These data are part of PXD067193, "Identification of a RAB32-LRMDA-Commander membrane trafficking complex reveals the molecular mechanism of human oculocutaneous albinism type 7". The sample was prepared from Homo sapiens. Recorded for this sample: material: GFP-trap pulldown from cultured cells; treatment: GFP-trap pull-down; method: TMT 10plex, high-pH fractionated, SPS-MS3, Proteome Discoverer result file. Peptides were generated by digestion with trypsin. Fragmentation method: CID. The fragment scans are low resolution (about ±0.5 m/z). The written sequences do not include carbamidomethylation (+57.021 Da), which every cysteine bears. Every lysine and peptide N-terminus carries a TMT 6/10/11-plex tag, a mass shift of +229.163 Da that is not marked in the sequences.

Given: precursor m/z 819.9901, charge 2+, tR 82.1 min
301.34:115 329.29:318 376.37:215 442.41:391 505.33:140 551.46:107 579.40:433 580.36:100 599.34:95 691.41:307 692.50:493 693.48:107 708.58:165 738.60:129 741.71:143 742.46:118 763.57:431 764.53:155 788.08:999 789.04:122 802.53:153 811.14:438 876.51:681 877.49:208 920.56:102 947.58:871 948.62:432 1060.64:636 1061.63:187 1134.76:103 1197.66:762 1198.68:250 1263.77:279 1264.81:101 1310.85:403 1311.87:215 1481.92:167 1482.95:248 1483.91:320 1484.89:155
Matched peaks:
| m/z | ion |
|---|---|
| 376.37 | y_1 +K |
| 505.33 | y_2 +E |
| 691.41 | y_3 +W |
| 876.51 | y_5 +GQ |
| 947.58 | y_6 +A |
| 1060.64 | y_7 +L |
| 1197.66 | y_8 +H |
| 599.34 | y_8++ |
| 1310.85 | y_9 +I |
| 329.29 | b_1 +V |
| 442.41 | b_2 +I |
| 579.40 | b_3 +H |
| 692.50 | b_4 +L |
| 763.57 | b_5 +A |
| 1134.76 | b_8 +GQW |
| 1263.77 | b_9 +E |
| 802.53 | b_6-H2O |
| 301.34 | a_1 |
| 551.46 | a_3 |
| 811.14 | p-H2O++ |
| 580.36 | b_3 13C |
| 693.48 | b_4 13C |
| 764.53 | b_5 13C |
| 877.49 | y_5 13C |
| 1061.63 | y_7 13C |
| 1198.68 | y_8 13C |
| 1264.81 | b_9 13C |
| 1311.87 | y_9 13C |
Hits: {"VIHLAGQWEK": 0.99}
Theoretical neutral mass: 1637.9659 Da
Precursor mass error: -0.2 ppm
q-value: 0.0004
Measured neutral mass: 1637.966 Da
Stretches of unproven order: G6-Q7